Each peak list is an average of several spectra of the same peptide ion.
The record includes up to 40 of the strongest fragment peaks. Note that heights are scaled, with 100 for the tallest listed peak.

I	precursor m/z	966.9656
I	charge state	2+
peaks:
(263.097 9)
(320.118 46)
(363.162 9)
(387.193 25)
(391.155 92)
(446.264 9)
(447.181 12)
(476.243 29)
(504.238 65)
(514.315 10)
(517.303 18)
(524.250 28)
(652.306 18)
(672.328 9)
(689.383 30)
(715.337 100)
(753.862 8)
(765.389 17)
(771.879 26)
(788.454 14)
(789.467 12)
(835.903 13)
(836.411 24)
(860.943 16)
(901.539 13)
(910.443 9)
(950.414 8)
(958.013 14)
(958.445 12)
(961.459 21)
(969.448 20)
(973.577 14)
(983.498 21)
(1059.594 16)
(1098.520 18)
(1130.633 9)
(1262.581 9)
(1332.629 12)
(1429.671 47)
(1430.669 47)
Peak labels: [(387.193, "y3"), (524.250, "y4"), (652.306, "y5"), (765.389, "y6"), (983.498, "y8"), (1098.520, "y9"), (1332.629, "y11"), (1429.671, "y12"), (715.337, "y12(2+)"), (771.879, "y13(2+)"), (835.903, "y15(2+)"), (263.097, "b2"), (320.118, "b3"), (391.155, "b4"), (504.238, "b5"), (672.328, "b7"), (950.414, "b9"), (363.162, "a4"), (476.243, "a5"), (958.445, "prec-NH3(2+)"), (447.181, "internal PAYD"), (836.411, "y15(2+) isotope"), (1430.669, "y12 isotope")]
Matches:
1. DFGALPAYDFALQHPDR 0.99
PTMs: none | Chemical formula: C89H125N23O26 | Matched intensity: 74%

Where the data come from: organism=Zea mays. The fragments were produced by CID.